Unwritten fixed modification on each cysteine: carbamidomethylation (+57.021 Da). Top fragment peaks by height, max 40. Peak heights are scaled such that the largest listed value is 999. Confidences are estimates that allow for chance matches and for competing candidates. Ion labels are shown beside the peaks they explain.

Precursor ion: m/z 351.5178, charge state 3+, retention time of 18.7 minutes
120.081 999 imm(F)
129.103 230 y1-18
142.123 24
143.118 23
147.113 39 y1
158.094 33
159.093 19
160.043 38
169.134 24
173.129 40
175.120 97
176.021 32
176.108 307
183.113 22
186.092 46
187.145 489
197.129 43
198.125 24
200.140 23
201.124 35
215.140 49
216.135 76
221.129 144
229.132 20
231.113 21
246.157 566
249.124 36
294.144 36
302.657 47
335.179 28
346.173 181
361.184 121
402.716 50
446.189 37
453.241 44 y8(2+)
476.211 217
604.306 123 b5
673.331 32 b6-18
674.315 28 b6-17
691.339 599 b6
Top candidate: FNQTLSTNK
Reliability: 75%
Observed mass: 1051.532 Da

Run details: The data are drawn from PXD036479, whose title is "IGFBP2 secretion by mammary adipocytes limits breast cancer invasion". Species: Homo sapiens. The sample: material: conditioned medium; extract: GFP-trap immunoprecipitation after DTBP cross-linking. Protein digestion was performed with trypsin. Instrument: Q Exactive HF; fragmentation: HCD.